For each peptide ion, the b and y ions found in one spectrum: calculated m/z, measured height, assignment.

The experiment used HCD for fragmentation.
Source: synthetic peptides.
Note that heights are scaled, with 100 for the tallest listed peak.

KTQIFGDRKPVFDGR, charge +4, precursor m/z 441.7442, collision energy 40
175.119[15] <y1+>,230.150[2] <b2+>,232.140[100] <y2+>,247.622[1] <y4++>,297.156[2] <y5++>,325.523[1] <y8+++>,
345.682[1] <y6++>,347.167[24] <y3+>,358.208[7] <b3+>,431.895[1] <y11+++>,471.293[4] <b4+>,473.759[2] <b8++>,
487.780[11] <y8++>,494.236[29] <y4+>,545.294[1] <y9++>,573.804[22] <y10++>,593.304[6] <y5+>,647.339[27] <y11++>,
690.357[19] <y6+>,703.881[12] <y12++>,767.910[1] <y13++>,818.434[6] <y14++>,818.452[6] <y7+>,946.510[3] <b8+>

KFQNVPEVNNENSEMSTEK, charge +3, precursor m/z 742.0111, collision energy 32
147.113[25] <y1+>,377.203[14] <y3+>,404.229[11] <b3+>,464.235[33] <y4+>,518.272[9] <b4+>,595.276[26] <y5+>,
617.341[100] <b5+>,650.320[8] <b11++>,724.318[30] <y6+>,804.346[7] <y14++>,811.350[38] <y7+>,843.436[52] <b7+>,
925.393[54] <y8+>,942.504[26] <b8+>,1054.436[14] <y9+>,1056.547[12] <b9+>,1168.479[10] <y10+>,1282.522[9] <y11+>

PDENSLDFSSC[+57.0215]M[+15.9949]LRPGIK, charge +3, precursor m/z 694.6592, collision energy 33
147.113[37] <y1+>,159.113[6] <y3++>,213.087[100] <b2+>,260.197[3] <y2+>,317.218[4] <y3+>,342.130[49] <b3+>,
414.271[80] <y4+>,456.173[29] <b4+>,495.765[4] <y8++>,539.281[16] <y9++>,543.205[23] <b5+>,570.372[30] <y5+>,
582.797[21] <y10++>,656.331[37] <y11++>,683.456[26] <y6+>,713.844[36] <y12++>,770.387[16] <y13++>,771.316[46] <b7+>,
813.903[23] <y14++>,830.492[27] <y7+>,870.924[15] <y15++>,935.445[23] <y16++>,990.522[18] <y8+>,992.959[34] <y17++>,
1077.554[29] <y9+>,1164.586[42] <y10+>,1311.655[17] <y11+>,1426.682[13] <y12+>

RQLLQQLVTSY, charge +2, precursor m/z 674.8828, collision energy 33
182.081[53] <y1+>,269.113[70] <y2+>,285.167[4] <b2+>,320.200[26] <b5++>,370.161[21] <y3+>,384.230[50] <b6++>,
398.251[12] <b3+>,440.772[39] <b7++>,469.229[2] <y4+>,490.306[6] <b8++>,511.335[35] <b4+>,540.830[18] <b9++>,
582.313[1] <y5+>,584.346[1] <b10++>,639.394[43] <b5+>,767.452[100] <b6+>,880.536[88] <b7+>,979.605[86] <b8+>,
1080.652[26] <b9+>,1167.684[4] <b10+>

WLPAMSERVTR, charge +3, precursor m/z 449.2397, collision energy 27
175.119[2] <y1+>,266.172[1] <y4++>,276.167[1] <y2+>,300.171[4] <b2+>,374.209[1] <y6++>,375.235[1] <y3+>,
397.223[1] <b3+>,439.729[3] <y7++>,475.248[4] <y8++>,523.774[100] <y9++>,531.336[1] <y4+>,580.316[5] <y10++>,
747.411[1] <y6+>

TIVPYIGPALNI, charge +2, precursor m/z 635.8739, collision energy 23
132.102[12] <y1+>,215.139[80] <b2+>,246.145[31] <y2+>,314.207[45] <b3+>,359.229[6] <y3+>,527.319[8] <y5+>,
584.340[51] <y6+>,687.408[40] <b6+>,697.424[14] <y7+>,744.429[10] <b7+>,912.519[20] <b9+>,957.540[100] <y9+>,
1025.603[24] <b10+>,1056.609[8] <y10+>,1139.646[8] <b11+>

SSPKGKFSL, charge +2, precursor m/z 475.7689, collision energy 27
132.102[3] <y1+>,175.071[12] <b2+>,219.134[9] <y2+>,340.211[1] <y6++>,366.202[1] <y3+>,366.706[1] <b7++>,
388.737[100] <y7++>,410.222[5] <b8++>,432.253[10] <y8++>,551.319[9] <y5+>,585.336[2] <b6+>,679.414[6] <y6+>,
732.404[4] <b7+>,776.466[24] <y7+>,819.436[1] <b8+>

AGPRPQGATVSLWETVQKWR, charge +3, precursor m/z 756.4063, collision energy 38
129.066[13] <b2+>,175.119[100] <y1+>,226.119[27] <b3+>,361.198[24] <y2+>,368.198[20] <b8++>,382.220[18] <b4+>,
418.722[28] <b9++>,489.293[24] <y3+>,511.773[14] <b11++>,566.799[10] <y8++>,607.331[19] <b6+>,617.352[46] <y4+>,
716.420[26] <y5+>,735.390[43] <b8+>,817.468[91] <y6+>,836.437[58] <b9+>,946.510[83] <y7+>,1022.538[26] <b11+>,
1132.590[75] <y8+>,1135.622[37] <b12+>,1245.674[21] <y9+>,1332.706[23] <y10+>

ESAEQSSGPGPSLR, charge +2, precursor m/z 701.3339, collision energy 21
175.119[24] <y1+>,217.082[7] <b2+>,288.119[11] <b3+>,288.203[12] <y2+>,375.235[4] <y3+>,417.162[22] <b4+>,
472.288[28] <y4+>,493.257[13] <y10++>,529.309[11] <y5+>,545.220[30] <b5+>,557.778[16] <y11++>,593.297[33] <y12++>,
626.362[91] <y6+>,632.252[20] <b6+>,636.813[12] <y13++>,683.383[89] <y7+>,719.284[18] <b7+>,770.416[72] <y8+>,
776.306[17] <b8+>,857.448[100] <y9+>,930.380[10] <b10+>,985.506[50] <y10+>,1114.549[17] <y11+>,1185.586[5] <y12+>,
1227.549[5] <b13+>

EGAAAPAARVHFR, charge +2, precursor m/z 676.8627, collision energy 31
175.119[76] <y1+>,187.071[10] <b2+>,258.108[26] <b3+>,322.187[10] <y2+>,329.146[32] <b4+>,400.183[16] <b5+>,
459.246[9] <y3+>,477.275[27] <y8++>,512.794[13] <y9++>,548.312[6] <y10++>,583.831[6] <y11++>,612.341[100] <y12++>,
795.411[4] <b9+>,856.490[4] <y7+>,953.543[25] <y8+>,1178.607[33] <b12+>

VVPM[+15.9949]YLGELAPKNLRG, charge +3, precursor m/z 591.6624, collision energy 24
199.144[21] <b2+>,296.197[1] <b3+>,342.711[4] <y6++>,378.230[1] <y7++>,434.772[4] <y8++>,443.232[1] <b4+>,
459.267[1] <y4+>,527.804[2] <y10++>,584.346[2] <y11++>,665.878[7] <y12++>,684.415[5] <y6+>,739.395[3] <y13++>,
755.452[1] <y7+>,787.922[100] <y14++>,837.456[1] <y15++>,1054.600[1] <y10+>,1167.684[1] <y11+>,1330.748[1] <y12+>

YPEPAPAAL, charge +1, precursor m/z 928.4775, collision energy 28
203.139[2] <y2+>,261.123[11] <b2+>,274.176[1] <y3+>,371.229[100] <y4+>,390.166[20] <b3+>,442.266[6] <y5+>,
487.219[8] <b4+>,539.319[100] <y6+>,558.256[75] <b5+>,655.309[2] <b6+>,668.361[7] <y7+>,726.346[16] <b7+>,
765.414[18] <y8+>,797.383[28] <b8+>